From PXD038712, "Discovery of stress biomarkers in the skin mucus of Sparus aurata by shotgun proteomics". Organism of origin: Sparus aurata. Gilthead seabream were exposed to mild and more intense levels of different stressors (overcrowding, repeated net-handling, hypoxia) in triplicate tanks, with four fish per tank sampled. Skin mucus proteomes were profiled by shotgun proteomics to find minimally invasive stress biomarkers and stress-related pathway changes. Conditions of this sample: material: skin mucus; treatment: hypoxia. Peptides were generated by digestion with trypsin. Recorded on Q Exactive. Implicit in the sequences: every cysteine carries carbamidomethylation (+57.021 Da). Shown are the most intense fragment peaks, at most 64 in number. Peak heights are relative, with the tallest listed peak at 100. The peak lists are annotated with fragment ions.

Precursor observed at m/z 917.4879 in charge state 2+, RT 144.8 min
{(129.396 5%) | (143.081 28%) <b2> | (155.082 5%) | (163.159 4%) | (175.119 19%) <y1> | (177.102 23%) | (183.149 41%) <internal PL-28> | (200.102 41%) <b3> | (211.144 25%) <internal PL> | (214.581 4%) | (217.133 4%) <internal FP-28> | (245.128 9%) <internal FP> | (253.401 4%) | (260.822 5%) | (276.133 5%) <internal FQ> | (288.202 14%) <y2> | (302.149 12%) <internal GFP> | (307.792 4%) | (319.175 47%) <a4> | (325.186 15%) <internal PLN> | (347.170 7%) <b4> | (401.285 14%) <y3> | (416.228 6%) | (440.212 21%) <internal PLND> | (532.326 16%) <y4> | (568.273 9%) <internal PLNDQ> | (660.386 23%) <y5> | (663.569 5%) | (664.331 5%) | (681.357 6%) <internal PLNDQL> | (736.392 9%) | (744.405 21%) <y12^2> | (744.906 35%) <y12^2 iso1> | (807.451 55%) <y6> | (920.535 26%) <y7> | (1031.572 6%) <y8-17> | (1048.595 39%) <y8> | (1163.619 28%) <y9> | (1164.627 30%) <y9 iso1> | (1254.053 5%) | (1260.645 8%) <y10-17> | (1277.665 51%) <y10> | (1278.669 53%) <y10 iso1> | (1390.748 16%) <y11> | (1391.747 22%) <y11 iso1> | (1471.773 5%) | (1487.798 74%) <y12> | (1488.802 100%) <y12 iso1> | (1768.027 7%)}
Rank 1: AAGFPLNDQLFQMIIR
Confidence: 99%
Formula: C84H132N22O22S
Monoisotopic mass: 1832.9607 Da
Error: +0.3 ppm
Cleavages seen: 14 of 15
From protein: Calpain small 1a (capns1a, U5YQT2)
Protein positions: 148-163
Organism: Sparus aurata
Neutral mass: 1832.961 Da